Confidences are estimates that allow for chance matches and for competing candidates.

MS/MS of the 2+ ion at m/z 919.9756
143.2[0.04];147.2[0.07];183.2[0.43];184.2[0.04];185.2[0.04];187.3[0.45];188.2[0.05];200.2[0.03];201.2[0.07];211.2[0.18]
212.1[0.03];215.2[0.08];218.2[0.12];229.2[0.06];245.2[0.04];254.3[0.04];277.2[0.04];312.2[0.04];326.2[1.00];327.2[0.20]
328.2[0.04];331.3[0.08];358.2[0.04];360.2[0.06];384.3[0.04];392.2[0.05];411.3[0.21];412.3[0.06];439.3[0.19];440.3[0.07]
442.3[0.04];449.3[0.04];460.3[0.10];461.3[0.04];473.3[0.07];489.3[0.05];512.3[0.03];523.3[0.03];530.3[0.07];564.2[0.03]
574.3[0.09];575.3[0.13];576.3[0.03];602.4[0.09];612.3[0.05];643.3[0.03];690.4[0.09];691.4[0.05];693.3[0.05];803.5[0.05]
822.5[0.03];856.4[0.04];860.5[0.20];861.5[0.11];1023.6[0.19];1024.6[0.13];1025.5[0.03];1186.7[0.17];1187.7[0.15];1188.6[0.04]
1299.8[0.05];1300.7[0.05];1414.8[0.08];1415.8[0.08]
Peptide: TIPLDIYYGIDDEIAK [99%]
PTMs: none | Elemental formula: C85H131N17O28 | Calculated mass: 1837.9349 Da | Share of listed intensity explained: 42% | Bond coverage: 14 of 15 | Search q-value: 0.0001 | Neutral mass: 1837.937 Da | Stretches of unproven order: T1-I2
Fragment assignments:
147.2	y1
187.3	a2
200.2	y2-H2O
201.2	y2-NH3
215.2	b2
218.2	y2
312.2	b3
331.3	y3
442.3	y4-H2O
460.3	y4
461.3	y4 isotope
523.3	b5-NH3
575.3	y5
576.3	y5 isotope
690.4	y6
691.4	y6 isotope
803.5	y7
860.5	y8
861.5	y8 isotope
1023.6	y9
1024.6	y9 isotope
1186.7	y10
1187.7	y10 isotope
1299.8	y11
1300.7	y11 isotope
1414.8	y12
1415.8	y12 isotope

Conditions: Origin (species): Apis mellifera. Sample details: material: hemocytes; extract: cell-surface tryptic shaving peptides. The enzyme used for digestion was trypsin. Data were collected with HCD fragmentation on Orbitrap Exploris 240. Fragment m/z values are accurate only to about 0.5.